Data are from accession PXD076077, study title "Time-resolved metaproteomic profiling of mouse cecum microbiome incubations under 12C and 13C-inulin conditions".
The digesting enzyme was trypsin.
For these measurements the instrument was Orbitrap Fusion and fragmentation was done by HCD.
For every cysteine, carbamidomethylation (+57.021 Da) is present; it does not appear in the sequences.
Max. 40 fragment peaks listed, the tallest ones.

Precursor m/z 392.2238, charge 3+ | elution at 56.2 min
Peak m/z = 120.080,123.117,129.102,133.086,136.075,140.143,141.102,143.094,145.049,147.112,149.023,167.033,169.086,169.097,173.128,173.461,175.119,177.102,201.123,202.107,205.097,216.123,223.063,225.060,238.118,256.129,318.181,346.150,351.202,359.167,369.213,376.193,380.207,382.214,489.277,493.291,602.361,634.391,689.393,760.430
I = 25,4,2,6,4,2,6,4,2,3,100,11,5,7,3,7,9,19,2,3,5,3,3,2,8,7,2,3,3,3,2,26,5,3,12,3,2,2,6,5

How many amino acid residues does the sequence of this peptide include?
11 residues long.

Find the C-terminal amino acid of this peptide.
It is arginine (R).

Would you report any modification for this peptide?
No reportable modification.

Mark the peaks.
- 175.119: y1 +R
- 376.193: y3 +SN
- 489.277: y4 +I
- 602.361: y5 +L
- 689.393: y6 +S
- 760.430: y7 +A
- 205.097: b2 +GF
- 318.181: b3 +L
- 359.167: y3-NH3
- 177.102: a2
- 238.118: internal PAS-H2O
- 256.129: internal PAS
- 369.213: internal LPAS
- 120.080: Imm-F

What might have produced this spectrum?
GFLPASLISNR
Conf.: secure

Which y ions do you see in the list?
y1, y3, y4, y5, y6 and y7.

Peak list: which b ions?
b2 and b3.

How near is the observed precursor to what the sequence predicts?
The expected m/z is 392.2241, making the error -0.9 ppm.

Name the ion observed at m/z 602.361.
It is y5 at m/z 602.361: the last 5 residues (LISNR), charge 1+.